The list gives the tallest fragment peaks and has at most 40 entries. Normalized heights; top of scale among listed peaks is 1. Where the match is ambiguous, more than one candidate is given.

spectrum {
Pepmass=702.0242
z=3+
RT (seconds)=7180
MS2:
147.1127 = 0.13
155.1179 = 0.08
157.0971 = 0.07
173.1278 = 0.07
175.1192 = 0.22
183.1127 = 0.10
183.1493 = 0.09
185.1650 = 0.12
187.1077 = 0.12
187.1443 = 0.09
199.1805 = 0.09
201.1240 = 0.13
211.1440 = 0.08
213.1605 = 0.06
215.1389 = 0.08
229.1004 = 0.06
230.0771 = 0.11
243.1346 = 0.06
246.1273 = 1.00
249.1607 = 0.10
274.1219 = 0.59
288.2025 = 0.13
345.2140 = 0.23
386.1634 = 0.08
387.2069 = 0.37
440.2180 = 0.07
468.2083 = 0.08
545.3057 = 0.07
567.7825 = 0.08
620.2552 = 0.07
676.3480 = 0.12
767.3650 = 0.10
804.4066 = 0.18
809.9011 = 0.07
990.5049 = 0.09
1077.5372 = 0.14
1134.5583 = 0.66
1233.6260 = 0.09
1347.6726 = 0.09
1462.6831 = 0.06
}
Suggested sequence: C(+57.02)LLVGVDNVGSK(+58.01)QMQEIR
Est. probability: 75%
Neutral mass: 2103.051 Da
Explained peaks:
- 157.0971: int VG
- 175.1192: y1
- 185.1650: int LV-CO
- 213.1605: int LV
- 215.1389: int EI-CO
- 230.0771: int DN
- 243.1346: int EI
- 246.1273: a2
- 274.1219: b2
- 288.2025: y2
- 387.2069: b3
- 545.3057: y4
- 567.7825: y9(2+)
- 676.3480: y5
- 804.4066: y6
- 809.9011: y14(2+)
- 990.5049: y7
- 1077.5372: y8
- 1134.5583: y9
- 1233.6260: y10
- 1347.6726: y11

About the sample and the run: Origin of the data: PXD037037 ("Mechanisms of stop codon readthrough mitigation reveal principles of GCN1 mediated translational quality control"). Organisms in this study: Caenorhabditis elegans and Homo sapiens. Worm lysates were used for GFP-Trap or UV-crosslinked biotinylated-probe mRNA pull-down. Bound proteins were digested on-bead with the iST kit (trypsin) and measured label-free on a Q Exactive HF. Proteins were subjected to digestion with trypsin. Fragmentation by HCD; spectra measured on Q Exactive HF.